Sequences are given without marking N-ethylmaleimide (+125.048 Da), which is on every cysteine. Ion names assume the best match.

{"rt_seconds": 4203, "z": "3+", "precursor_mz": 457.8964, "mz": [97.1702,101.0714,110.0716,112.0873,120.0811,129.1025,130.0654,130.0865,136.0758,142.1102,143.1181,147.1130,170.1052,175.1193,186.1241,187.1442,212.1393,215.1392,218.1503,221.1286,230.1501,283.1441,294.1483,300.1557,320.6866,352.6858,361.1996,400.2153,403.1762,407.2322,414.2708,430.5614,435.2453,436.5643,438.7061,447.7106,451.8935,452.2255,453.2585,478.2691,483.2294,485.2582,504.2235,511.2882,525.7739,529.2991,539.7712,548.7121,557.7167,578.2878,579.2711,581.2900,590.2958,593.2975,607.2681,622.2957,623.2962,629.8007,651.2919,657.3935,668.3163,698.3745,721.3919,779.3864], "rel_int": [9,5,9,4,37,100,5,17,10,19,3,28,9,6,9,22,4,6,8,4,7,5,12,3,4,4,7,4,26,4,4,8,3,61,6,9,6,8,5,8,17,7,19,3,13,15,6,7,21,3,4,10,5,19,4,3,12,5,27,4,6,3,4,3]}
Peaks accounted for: 112.0873 [immonium R-17]; 120.0811 [immonium F]; 129.1025 [y1-18]; 130.0865 [y1-17]; 147.1130 [y1]; 230.1501 [y2-64]; 294.1483 [y2]; 300.1557 [int(DAI)]; 352.6858 [y6-17(2+)]; 361.1996 [y6(2+)]; 403.1762 [b3]; 407.2322 [y3]; 414.2708 [y4-64]; 436.5643 [parent-64(3+)]; 438.7061 [b7-18(2+)]; 447.7106 [b7(2+)]; 451.8935 [parent-18(3+)]; 452.2255 [parent-17(3+)]; 453.2585 [y8-64(2+)]; 478.2691 [y4]; 483.2294 [b8(2+)]; 485.2582 [y8(2+)]; 504.2235 [b4]; 529.2991 [y5-64]; 539.7712 [b9(2+)]; 593.2975 [y5]; 623.2962 [a5]; 651.2919 [b5]; 657.3935 [y6-64]; 721.3919 [y6]; 779.3864 [b6]
Call: RMDTFKDAIM[Oxidation]K - very high
Modified residues: oxidation on M10; Molecular formula: C58H98N16O18S2; Error: -0.9 ppm; Cleavages seen: 8 of 10; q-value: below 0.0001; Protein's organism: Drosophila melanogaster; Observed mass: 1370.667 Da; Order not fixed by the main ion series: R1-D3

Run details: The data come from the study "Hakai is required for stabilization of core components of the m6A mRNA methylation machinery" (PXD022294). Source species: Drosophila melanogaster. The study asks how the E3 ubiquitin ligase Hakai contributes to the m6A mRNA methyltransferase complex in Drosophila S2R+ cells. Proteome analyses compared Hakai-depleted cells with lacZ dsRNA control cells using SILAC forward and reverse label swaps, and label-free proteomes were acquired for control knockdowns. Sample conditions: strain: S2R+; material: cells; genotype: control knockdown (lacZ dsRNA). The proteins were cleaved with trypsin. Run on Q Exactive Plus, fragmented with HCD.